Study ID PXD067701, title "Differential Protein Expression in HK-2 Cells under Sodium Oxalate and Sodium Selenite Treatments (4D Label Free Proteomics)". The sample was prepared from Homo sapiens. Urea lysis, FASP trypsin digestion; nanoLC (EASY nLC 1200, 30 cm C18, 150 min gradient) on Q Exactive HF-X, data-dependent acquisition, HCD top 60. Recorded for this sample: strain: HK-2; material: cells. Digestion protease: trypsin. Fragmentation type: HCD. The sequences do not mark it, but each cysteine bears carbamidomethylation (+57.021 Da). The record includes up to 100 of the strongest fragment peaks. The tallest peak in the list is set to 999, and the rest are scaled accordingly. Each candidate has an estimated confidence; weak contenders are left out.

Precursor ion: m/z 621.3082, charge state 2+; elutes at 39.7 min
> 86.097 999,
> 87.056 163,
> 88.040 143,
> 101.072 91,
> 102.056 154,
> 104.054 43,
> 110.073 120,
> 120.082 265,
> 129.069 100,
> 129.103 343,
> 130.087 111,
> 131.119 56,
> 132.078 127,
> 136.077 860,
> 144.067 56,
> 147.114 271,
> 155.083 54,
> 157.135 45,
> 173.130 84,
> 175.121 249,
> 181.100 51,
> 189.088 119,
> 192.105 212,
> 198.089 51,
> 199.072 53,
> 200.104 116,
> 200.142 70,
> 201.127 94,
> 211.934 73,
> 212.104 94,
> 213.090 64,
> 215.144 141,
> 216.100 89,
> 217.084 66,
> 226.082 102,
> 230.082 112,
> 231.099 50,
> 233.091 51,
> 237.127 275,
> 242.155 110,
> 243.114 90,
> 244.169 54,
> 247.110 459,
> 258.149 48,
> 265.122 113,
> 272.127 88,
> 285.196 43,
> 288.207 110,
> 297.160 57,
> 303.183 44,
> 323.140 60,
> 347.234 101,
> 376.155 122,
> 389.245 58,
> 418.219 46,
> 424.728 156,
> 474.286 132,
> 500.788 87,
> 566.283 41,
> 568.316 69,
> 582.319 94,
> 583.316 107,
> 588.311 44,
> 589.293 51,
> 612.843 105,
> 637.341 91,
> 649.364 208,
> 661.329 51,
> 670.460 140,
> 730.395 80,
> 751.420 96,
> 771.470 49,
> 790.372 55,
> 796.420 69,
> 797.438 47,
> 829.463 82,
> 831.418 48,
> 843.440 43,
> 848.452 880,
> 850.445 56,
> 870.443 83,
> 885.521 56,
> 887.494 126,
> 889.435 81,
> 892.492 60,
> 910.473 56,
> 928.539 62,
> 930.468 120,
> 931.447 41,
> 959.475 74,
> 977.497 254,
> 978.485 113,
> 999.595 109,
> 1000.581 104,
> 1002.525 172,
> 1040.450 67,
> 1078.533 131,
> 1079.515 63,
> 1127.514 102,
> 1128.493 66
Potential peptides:
#1 YTEPNYWIR, 0.99
Modifications: none
Elemental formula: C59H80N14O16
Calculated monoisotopic mass: 1240.5877 Da
Precursor error: +11.4 ppm
Bonds covered: 7 of 8
Neutral mass: 1240.602 Da
Specificity: one end was not made by the enzyme
Stretches of unproven order: P4-N5
Explained peaks:
Imm-L/I: 86.10
Imm-N: 87.06
Imm-E: 102.06
Imm-Y: 136.08
y1: 175.12
a2: 237.13
b2-18: 247.11
b2: 265.12
y2: 288.21
b3-18: 376.16
y6^2+: 424.73
y3: 474.29
y4: 637.34
y6-17: 831.42
y6: 848.45
y7-18: 959.48
y7: 977.50
y8: 1078.53